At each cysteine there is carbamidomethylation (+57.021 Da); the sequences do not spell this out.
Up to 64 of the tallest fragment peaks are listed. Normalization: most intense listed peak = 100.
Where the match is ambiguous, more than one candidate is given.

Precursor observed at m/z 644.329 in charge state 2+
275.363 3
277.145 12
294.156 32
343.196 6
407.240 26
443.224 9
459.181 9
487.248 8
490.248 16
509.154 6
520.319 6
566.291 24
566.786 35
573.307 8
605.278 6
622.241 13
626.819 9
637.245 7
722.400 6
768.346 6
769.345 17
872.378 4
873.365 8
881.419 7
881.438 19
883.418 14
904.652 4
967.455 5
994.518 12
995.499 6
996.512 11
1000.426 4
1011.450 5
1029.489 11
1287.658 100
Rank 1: GVHLIYDDDIK
Posterior probability: 0.80
Next best: GVHIIYDDDIK [0.15]
The I/L forms fit the peaks equally well.
Precursor neutral mass: 1286.643 Da
Marked peaks for the first candidate: b3 at 294.156 | b4 at 407.240 | y4 at 490.248 | internal-YDDD at 509.154 | b5 at 520.319 | y9++ at 566.291 | y5 at 605.278 | y6 at 768.346 | y7 at 881.419 | y8 at 994.518 | precursor at 1287.658

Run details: Organism(s): Flavobacterium johnsoniae. The study asks what the TamA-like lipoprotein TamL does in the Bacteroidota Flavobacterium johnsoniae, using an IPTG-controlled TamL depletion strain. Cells were grown with IPTG (TamL expressed) or without it (TamL depleted), and outer membrane fractions and outer membrane vesicles were compared by label-free proteomics, with lipidomics and pull-downs as further analyses. Sample details: medium: CYE medium. The proteins were cleaved with trypsin. The measurements were made on timsTOF Pro.